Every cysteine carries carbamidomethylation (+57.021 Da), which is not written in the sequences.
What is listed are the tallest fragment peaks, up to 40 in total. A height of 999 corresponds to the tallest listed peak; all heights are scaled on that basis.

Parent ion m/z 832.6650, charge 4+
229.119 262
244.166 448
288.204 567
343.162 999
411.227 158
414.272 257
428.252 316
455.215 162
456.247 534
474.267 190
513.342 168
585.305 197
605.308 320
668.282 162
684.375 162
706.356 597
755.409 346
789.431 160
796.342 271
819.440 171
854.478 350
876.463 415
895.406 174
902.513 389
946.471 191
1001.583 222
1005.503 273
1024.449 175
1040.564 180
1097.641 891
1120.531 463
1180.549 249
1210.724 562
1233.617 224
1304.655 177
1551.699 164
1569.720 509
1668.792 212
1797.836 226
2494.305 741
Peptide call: TDELDATHTPVFNQVELLAIDEGLTMADLR - 90%
Monoisotopic mass: 3326.6340 Da; Precursor error: -0.9 ppm; Matched intensity: 36%; Protein: Phenylalanine--tRNA ligase alpha subunit (pheS, A0ABY3ZAG5); Neutral mass: 3326.631 Da; Residues the ladder does not order: T1-V11, F12-Q14, A27-D28, L29-R30
Fragment matches: y2 (288.204) | y4 (474.267) | y5 (605.308) | y6 (706.356) | y7 (819.440) | y8 (876.463) | y9 (1005.503) | y10 (1120.531) | b11 (1180.549) | y11 (1233.617) | y12 (1304.655) | b14-H2O (1551.699) | b14 (1569.720) | b15 (1668.792) | b16 (1797.836)

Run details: Sample origin: Streptomyces rimosus subsp. rimosus. Experimental condition: material: cells. Cleavage enzyme: trypsin. Mass spectrometer used: Q Exactive HF. The software merged each recognised isotope cluster into one peak at charge 1.